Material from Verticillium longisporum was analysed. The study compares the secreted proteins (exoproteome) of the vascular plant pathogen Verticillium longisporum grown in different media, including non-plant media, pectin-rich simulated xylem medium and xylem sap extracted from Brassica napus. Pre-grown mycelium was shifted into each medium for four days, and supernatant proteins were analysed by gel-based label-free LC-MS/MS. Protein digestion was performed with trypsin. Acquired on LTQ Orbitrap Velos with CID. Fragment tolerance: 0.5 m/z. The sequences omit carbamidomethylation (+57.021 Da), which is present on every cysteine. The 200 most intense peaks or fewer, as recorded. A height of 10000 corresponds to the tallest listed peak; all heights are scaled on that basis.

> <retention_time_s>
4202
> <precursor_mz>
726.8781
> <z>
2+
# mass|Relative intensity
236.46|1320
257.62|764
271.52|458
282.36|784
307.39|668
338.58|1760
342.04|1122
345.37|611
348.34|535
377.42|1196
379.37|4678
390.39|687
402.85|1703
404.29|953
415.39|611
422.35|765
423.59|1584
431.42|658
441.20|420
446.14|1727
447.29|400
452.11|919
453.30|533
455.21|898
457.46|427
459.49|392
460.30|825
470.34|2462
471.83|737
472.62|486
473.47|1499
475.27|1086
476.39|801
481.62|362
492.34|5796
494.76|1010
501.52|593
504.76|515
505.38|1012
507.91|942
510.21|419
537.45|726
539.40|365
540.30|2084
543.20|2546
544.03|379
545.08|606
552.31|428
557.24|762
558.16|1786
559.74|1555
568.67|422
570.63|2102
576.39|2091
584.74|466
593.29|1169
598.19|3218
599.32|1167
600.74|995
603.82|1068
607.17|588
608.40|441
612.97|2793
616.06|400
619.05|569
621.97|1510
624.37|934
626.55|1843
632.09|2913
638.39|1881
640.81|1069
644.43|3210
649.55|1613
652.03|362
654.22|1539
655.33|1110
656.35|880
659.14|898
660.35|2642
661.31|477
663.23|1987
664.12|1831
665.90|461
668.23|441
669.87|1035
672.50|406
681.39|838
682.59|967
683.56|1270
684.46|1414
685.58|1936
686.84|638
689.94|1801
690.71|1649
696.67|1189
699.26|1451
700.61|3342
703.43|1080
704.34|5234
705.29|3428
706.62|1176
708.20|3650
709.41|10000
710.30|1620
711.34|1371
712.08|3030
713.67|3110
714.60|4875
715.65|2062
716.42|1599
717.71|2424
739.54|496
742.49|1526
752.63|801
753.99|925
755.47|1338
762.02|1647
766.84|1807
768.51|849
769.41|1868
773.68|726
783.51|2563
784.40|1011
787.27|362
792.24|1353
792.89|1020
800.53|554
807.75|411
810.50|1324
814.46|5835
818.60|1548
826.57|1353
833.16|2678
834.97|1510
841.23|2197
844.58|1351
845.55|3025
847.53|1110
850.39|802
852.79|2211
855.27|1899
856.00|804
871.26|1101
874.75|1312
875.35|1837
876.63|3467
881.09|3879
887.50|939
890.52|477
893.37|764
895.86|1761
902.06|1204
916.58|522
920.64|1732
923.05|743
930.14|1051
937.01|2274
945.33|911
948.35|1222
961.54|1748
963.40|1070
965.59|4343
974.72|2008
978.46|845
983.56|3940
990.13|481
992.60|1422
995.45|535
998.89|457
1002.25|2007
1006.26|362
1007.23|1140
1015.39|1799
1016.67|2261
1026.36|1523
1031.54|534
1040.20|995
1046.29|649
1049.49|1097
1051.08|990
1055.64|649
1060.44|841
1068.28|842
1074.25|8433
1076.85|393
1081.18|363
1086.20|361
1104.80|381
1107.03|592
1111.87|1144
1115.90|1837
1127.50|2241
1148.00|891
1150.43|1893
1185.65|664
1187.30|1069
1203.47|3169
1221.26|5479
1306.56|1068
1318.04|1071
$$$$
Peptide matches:
* (+27.99)-SLIQGATDFIFGR: 0.90
Mods: formylation on the N-terminus
Calculated mass: 1451.7409 Da
Explained intensity: 11%
Backbone bonds with an ion: 7 of 12
Order not fixed by the main ion series: S1-I3, G5-A6, F11-R13
Peak labels: b3 (342.04) | y3 (379.37) | b4 (470.34) | y4 (492.34) | b5-NH3 (510.21) | b6 (598.19) | b6 isotope (599.32) | b7-H2O (681.39) | b7 (699.26) | b8 (814.46) | b9 (961.54) | y9 (983.56)